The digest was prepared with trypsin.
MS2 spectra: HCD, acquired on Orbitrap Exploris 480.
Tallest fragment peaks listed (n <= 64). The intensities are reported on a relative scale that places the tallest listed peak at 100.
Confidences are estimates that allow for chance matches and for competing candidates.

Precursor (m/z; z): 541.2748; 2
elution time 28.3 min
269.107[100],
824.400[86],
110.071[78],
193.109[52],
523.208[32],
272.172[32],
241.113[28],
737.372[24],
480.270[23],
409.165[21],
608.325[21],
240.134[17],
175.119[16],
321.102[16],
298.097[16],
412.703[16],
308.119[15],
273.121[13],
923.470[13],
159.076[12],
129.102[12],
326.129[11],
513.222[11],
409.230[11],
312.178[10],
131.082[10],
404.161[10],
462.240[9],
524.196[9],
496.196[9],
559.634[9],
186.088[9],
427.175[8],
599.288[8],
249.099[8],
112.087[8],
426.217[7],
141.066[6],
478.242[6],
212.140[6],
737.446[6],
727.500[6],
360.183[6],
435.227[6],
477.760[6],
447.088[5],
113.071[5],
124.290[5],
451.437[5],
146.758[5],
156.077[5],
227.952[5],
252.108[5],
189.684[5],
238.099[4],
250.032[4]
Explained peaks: y1 (175.119) | y2 (272.172) | y3 (409.230) | y4 (480.270) | y5 (608.325) | y6 (737.372) | y7 (824.400) | y7²⁺ (412.703) | y8 (923.470) | y8²⁺ (462.240) | b2 (159.076) | y6-H2O²⁺ (360.183) | b2-H2O (141.066) | b3-H2O (240.134) | a2 (131.082) | immonium H (110.071) | immonium R-NH3 (112.087)
Candidate peptides: {"GTVSEQAHPR": "near certain"}
Modifications: none
Molecular formula: C44H72N16O16
Calculated monoisotopic mass: 1080.5312 Da
Error: +3.5 ppm
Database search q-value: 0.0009
Precursor neutral mass: 1080.535 Da